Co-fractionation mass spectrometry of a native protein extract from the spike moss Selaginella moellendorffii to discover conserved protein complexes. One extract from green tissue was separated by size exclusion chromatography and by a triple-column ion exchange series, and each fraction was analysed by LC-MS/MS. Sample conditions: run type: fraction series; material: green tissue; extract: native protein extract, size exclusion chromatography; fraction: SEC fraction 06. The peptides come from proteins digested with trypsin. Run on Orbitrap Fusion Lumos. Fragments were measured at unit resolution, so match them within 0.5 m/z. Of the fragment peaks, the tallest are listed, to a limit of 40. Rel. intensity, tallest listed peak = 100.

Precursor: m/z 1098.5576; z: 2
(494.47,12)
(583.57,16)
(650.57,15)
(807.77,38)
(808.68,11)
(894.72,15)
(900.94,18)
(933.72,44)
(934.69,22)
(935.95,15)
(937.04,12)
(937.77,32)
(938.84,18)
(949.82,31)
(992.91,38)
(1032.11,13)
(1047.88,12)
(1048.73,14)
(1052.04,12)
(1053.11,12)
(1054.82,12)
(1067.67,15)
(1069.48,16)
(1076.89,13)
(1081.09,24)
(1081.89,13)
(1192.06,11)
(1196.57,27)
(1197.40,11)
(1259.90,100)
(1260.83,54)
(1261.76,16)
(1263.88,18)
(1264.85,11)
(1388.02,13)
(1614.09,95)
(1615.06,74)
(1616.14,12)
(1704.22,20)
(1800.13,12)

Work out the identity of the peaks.
494.47 is y(4) | 583.57 is b(6) | 650.57 is y(6) | 807.77 is y(14)++ | 933.72 is y(8) | 934.69 is y(8) isotope | 937.77 is b(9) | 938.84 is b(9) isotope | 992.91 is y(18)++ | 1047.88 is y(9) | 1259.90 is y(11) | 1260.83 is y(11) isotope | 1263.88 is b(12) | 1264.85 is b(12) isotope | 1388.02 is y(12) | 1614.09 is y(14) | 1615.06 is y(14) isotope | 1800.13 is y(16)

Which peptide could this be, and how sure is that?
LVIAGEPEQPDNPWGVTAFR
Reliability: 99%